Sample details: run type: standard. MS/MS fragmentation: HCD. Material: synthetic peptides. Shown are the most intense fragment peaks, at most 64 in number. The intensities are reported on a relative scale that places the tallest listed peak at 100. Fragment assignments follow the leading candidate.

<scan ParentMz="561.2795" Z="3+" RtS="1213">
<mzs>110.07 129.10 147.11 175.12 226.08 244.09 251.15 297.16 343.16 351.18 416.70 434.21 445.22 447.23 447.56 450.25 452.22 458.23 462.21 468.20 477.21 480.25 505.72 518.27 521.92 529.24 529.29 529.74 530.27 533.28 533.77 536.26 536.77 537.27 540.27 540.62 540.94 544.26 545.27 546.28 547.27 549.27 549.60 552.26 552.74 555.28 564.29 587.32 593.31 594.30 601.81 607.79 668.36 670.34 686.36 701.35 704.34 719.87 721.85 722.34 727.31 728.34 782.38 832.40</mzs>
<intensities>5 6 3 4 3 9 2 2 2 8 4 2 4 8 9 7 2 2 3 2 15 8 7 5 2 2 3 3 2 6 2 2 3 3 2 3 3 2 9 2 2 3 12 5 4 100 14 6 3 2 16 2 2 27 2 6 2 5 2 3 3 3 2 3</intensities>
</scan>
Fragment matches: 175.12 y1 | 450.25 y4 | 564.29 y5 | 701.35 y6 | 351.18 y6 2+ | 832.40 y7 | 416.70 y7 2+ | 545.27 y9 2+ | 601.81 y10 2+ | 670.34 y11 2+ | 447.23 y11 3+ | 719.87 y12 2+ | 518.27 y13 3+ | 244.09 b2 | 343.16 b3 | 593.31 b5 | 297.16 b5 2+ | 722.34 b6 | 547.27 y5-NH3 | 536.26 y9-H2O 2+ | 226.08 b2-H2O | 462.21 b4-H2O | 704.34 b6-H2O | 607.79 b10-H2O 2+ | 555.28 parent-H2O 3+ | 251.15 HL internal | 110.07 imm H | 447.56 y11 3+ isotope
Proposed peptide: ENVHLEKMHNGAFR, probability 99%
Molecular formula: C72H112N24O21S; Calculated mass: 1680.8155 Da; Error: +0.7 ppm; Residues the ladder does not order: G11-F13